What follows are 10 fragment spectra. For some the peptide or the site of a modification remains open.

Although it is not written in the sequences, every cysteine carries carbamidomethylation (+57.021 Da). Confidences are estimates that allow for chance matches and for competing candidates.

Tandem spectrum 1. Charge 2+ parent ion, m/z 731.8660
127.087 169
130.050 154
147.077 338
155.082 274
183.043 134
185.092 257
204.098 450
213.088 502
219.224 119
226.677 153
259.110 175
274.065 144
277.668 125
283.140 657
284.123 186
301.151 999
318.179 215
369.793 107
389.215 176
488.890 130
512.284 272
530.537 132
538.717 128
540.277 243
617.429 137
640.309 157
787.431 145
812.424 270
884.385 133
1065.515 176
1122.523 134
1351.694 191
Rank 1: no peptide assigned
Measured neutral mass: 1461.717 Da

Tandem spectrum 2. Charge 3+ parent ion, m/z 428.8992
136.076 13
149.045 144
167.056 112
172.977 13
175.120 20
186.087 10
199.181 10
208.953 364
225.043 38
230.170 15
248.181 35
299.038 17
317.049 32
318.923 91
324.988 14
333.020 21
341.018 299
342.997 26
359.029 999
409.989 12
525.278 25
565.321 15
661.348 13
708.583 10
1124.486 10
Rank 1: unknown
Measured neutral mass: 1283.676 Da

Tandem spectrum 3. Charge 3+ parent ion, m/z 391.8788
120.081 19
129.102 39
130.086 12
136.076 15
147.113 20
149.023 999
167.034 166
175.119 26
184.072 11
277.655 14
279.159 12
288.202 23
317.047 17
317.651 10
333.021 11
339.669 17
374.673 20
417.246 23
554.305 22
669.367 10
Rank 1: unidentified
Measured neutral mass: 1172.615 Da

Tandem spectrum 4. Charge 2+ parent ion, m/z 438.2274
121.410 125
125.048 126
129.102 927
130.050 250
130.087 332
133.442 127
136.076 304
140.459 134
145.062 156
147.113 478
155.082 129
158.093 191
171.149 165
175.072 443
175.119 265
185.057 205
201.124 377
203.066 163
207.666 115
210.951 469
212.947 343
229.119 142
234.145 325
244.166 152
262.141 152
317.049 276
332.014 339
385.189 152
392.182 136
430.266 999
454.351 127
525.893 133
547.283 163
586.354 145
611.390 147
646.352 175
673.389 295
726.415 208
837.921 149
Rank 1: DSSGVPVSK
Probability: 0.85
Other contenders: nothing close
Matched intensity: 43%
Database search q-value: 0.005
Measured neutral mass: 874.440 Da
Marked peaks:
- y1-18, 129.10
- y1-17, 130.09
- y1, 147.11
- a2, 175.07
- b2-18, 185.06
- b2, 203.07
- y2, 234.15
- y4, 430.27
- y6, 586.35
- y7, 673.39

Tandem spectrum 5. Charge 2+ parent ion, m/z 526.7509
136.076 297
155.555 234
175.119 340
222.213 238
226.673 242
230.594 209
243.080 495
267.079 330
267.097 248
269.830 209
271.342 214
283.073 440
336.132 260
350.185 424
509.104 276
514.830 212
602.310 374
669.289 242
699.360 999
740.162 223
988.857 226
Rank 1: SEHPPLCGR
Probability: 0.80
Other contenders: nothing close
Measured neutral mass: 1051.487 Da
Marked peaks:
- y1, 175.12
- b3-18, 336.13
- y6(2+), 350.19
- y5, 602.31
- y6, 699.36

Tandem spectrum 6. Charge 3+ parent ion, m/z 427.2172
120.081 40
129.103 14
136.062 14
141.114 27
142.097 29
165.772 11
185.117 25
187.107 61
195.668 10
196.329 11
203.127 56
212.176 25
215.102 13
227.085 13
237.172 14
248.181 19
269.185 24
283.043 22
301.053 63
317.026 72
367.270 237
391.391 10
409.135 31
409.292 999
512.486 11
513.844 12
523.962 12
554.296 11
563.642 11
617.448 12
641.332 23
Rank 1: not identified
Measured neutral mass: 1278.630 Da

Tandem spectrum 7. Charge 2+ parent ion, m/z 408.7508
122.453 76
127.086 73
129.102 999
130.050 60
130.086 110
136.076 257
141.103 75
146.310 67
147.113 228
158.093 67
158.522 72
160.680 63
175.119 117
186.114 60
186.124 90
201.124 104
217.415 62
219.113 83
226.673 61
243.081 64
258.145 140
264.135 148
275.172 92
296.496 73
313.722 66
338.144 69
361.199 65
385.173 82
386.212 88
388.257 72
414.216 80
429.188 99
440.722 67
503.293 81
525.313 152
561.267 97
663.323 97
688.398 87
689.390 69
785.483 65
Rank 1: no confident match
Measured neutral mass: 815.487 Da

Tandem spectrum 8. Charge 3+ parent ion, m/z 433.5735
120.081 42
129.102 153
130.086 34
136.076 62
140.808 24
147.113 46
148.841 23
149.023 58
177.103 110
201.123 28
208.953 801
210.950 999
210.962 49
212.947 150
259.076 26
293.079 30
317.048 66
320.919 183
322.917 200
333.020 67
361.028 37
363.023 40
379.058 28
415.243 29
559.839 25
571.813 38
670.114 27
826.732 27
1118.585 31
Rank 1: none found
Measured neutral mass: 1297.699 Da

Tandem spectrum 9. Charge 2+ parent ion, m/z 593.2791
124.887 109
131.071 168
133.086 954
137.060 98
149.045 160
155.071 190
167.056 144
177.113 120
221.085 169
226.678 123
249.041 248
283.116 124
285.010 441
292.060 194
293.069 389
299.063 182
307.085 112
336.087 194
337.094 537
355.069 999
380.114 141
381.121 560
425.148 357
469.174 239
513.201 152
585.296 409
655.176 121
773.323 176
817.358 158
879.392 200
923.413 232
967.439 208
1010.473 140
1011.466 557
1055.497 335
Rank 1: unidentified
Measured neutral mass: 1184.544 Da

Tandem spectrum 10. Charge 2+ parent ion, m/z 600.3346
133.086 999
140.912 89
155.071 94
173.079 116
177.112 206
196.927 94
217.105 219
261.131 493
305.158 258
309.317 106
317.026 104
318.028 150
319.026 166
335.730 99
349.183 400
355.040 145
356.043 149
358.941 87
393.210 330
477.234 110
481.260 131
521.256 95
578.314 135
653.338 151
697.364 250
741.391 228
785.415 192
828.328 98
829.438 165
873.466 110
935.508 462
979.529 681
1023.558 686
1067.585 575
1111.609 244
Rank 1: none found
Measured neutral mass: 1198.655 Da

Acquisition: The sample comes from Homo sapiens. LNCaP nuclear lysates treated with RNA ligands; SPROX, TPP or triple helix pulldown; iFASP digestion, TMT 16-plex labelling, offline C18 cleanup; LC-MS/MS on Orbitrap Exploris 480. Experimental condition: strain: LNCaP; material: nuclear lysate. Proteolysis: trypsin. Run on Orbitrap Exploris 480, fragmented with HCD.